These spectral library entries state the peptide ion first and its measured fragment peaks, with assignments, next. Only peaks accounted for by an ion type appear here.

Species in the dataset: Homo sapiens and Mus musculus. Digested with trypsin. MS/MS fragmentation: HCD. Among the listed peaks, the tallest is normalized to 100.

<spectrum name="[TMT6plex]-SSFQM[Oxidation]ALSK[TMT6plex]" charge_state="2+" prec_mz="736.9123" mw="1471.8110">
<x>230.169 289.206 317.202 376.237 376.275 404.233 463.306 523.307 551.299 576.390 647.426 651.365 679.359 704.911 730.464 762.396 833.432 858.517 946.516 1033.545</x>
<I>85 5 9 3 16 9 17 14 9 8 9 10 13 100 9 6 9 5 6 3</I>
<annotation>"intact tag" "a1" "b1" "a2" "y1" "b2" "y2" "a3" "b3" "y3" "y4" "a4" "b4" "precursor-CH4SO++" "y5-CH4SO" "b5-CH4SO" "b6-CH4SO" "y6-CH4SO" "b7-CH4SO" "b8-CH4SO"</annotation>
</spectrum>
Confidence: 99%

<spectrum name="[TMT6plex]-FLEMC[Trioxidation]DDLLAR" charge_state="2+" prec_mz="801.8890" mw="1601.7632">
<x>112.087 157.109 158.092 175.119 185.128 229.129 230.170 246.156 342.212 344.145 349.244 359.241 377.239 455.297 457.227 462.328 472.324 490.323 570.327 587.352 591.370 619.366 684.366 702.377 722.413 732.396 750.405 853.367 1016.417 1131.450</x>
<I>2 2 7 56 3 11 30 100 7 6 21 85 68 2 1 11 42 55 2 35 15 98 4 48 9 1 56 2 3 3</I>
<annotation>"imm(R-NH3)" "y1-H2O" "y1-NH3" "y1" "internal LA" "y2-NH3" "intact tag" "y2" "y3-NH3" "internal DDL" "a1" "y3" "b1" "y4-NH3" "internal DDLL" "a2" "y4" "b2" "y5-NH3" "y5" "a3" "b3" "y6-H2O" "y6" "a4" "b4-H2O" "b4" "y7" "b6" "b7"</annotation>
</spectrum>
Confidence: 90%